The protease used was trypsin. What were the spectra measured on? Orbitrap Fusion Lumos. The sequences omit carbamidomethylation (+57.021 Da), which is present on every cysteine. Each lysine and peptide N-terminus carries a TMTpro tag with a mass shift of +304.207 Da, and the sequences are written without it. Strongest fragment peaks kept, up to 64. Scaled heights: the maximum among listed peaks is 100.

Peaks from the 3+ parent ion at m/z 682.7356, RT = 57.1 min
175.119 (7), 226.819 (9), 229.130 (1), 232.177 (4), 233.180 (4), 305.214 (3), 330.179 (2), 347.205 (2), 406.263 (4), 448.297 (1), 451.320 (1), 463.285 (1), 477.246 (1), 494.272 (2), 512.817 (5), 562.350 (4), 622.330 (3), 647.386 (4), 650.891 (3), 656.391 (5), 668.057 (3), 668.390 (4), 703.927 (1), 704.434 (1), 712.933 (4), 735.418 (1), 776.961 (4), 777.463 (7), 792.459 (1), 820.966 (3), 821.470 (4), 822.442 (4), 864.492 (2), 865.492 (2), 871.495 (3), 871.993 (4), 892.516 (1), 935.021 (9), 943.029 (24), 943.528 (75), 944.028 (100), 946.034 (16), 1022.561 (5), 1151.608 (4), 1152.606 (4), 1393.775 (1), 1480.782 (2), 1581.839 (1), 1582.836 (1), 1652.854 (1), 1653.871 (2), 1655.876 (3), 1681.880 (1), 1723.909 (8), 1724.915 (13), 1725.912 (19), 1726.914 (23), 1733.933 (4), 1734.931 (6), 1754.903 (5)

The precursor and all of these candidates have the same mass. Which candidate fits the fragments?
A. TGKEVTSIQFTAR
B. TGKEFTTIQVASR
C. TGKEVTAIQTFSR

Candidate A: TGKEVTSIQFTAR.

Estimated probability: 99%
Ion assignments: 175.12 is y1 +R | 347.21 is y3 +TA | 494.27 is y4 +F | 622.33 is y5 +Q | 735.42 is y6 +I | 822.44 is y7 +S | 1022.56 is y9 +VT | 1151.61 is y10 +E | 792.46 is y11^2 +K | 820.97 is y12^2 +G | 406.26 is b1 +T | 463.29 is b2 +G | 448.30 is b3^2 +K | 512.82 is b4^2 +E | 562.35 is b5^2 +V | 656.39 is b7^2 +TS | 712.93 is b8^2 +I | 776.96 is b9^2 +Q | 229.13 is y2-17 | 330.18 is y3-17 | 477.25 is y4-17 | 647.39 is b7-18^2 | 703.93 is b8-18^2 | 892.52 is b11-17^2 | 305.21 is cleaved tag | 704.43 is b8-18^2+i | 777.46 is b9^2+i | 821.47 is y12^2+i | 1152.61 is y10+i